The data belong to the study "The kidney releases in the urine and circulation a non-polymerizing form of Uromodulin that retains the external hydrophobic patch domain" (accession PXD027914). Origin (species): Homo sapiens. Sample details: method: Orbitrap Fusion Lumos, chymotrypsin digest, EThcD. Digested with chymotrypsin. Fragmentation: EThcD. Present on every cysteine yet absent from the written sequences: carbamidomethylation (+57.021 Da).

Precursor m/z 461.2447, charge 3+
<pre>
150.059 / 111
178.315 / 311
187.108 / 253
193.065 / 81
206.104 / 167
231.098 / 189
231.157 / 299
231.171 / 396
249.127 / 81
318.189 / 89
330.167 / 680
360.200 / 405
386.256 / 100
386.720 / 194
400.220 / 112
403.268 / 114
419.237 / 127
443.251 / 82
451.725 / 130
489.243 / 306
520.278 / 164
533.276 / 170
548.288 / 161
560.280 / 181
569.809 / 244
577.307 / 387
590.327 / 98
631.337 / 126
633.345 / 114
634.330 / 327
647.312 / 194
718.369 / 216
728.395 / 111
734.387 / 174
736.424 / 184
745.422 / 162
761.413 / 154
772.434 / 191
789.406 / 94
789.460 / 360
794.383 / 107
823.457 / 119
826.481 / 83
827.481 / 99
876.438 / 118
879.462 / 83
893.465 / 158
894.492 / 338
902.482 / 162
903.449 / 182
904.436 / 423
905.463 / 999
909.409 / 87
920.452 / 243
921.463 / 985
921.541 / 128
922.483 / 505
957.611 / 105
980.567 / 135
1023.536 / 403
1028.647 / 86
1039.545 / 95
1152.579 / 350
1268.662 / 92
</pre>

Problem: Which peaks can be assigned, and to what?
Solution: 231.157 is c2, 360.200 is c3, 489.243 is c4, 520.278 is y9²⁺, 560.280 is c5, 569.809 is c10²⁺, 634.330 is c11²⁺, 647.312 is c6, 736.424 is z6, 823.457 is z7, 894.492 is z8, 902.482 is c8, 1023.536 is z9, 1152.579 is z10

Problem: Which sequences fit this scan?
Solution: RGEEASRVHVEL
Conf.: 0.99

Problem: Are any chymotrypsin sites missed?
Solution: It has none.

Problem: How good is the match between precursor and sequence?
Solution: +0.9 ppm, based on a calculated m/z of 461.2443.